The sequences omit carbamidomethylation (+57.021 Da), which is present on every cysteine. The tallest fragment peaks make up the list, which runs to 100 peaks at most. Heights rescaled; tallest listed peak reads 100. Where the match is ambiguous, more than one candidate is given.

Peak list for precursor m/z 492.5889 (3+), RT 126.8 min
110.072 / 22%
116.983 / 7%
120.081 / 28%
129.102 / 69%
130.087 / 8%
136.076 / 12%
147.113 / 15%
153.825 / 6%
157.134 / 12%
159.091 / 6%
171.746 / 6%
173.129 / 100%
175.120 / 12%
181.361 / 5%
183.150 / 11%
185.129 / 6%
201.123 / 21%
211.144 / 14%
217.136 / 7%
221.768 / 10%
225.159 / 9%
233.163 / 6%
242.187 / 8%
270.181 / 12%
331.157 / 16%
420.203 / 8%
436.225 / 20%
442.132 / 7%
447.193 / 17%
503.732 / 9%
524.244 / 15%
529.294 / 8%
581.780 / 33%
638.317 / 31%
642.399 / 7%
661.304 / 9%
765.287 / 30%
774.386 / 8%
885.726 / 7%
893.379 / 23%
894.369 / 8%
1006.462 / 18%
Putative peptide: SLLGVLKDDDMNR (prob. 0.99)
Modified residues: none; Chemical formula: C61H106N18O22S; Calculated mass: 1474.7450 Da; Error: -0.1 ppm; Bond coverage: 7 of 12; Neutral mass: 1474.745 Da
Explained peaks: 175.120 [y1] | 420.203 [y3] | 765.287 [y6] | 893.379 [y7] | 447.193 [y7^2] | 1006.462 [y8] | 503.732 [y8^2] | 581.780 [y10^2] | 638.317 [y11^2] | 201.123 [b2] | 173.129 [a2] | 242.187 [internal LK] | 270.181 [internal LGV]

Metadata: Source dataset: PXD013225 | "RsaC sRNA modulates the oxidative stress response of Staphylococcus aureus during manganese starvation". Species sampled: Staphylococcus aureus. The protease used was trypsin.